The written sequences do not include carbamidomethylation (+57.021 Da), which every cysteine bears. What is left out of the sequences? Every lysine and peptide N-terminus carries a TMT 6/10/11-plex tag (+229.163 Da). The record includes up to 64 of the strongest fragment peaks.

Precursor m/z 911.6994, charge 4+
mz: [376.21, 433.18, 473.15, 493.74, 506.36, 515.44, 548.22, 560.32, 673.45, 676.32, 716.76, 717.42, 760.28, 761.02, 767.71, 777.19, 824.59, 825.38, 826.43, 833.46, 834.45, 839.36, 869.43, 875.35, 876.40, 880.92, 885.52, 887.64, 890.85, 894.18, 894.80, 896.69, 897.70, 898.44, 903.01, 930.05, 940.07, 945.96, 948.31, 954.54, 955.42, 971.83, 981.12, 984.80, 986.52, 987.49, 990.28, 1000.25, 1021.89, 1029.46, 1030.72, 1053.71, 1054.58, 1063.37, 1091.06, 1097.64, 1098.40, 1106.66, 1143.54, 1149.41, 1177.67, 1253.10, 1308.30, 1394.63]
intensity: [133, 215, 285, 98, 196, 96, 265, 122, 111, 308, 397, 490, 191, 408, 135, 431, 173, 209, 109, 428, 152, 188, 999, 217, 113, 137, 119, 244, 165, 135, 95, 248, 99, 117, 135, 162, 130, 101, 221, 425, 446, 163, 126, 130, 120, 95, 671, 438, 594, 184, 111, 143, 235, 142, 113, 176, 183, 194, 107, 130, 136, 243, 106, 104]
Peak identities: nothing assigned
Match: unidentified
Measured neutral mass: 3642.768 Da

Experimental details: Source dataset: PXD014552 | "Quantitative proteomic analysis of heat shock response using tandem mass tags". Sampled organism(s): Saccharomyces cerevisiae. Yeast proteome changes during the heat shock response were quantified with TMT 2-plex labelling to assess the precision of peptide-level quantitation using multinotch MS3. Each labelled mix combines two conditions, was fractionated by basic-pH reversed-phase chromatography, and was analysed as a series of fractions; three such experiments were run. The sample: run type: fraction series; method: TMT 2-plex, multinotch SPS-MS3, Orbitrap Fusion; fraction: super-fraction 12. Fragment tolerance: 0.5 m/z.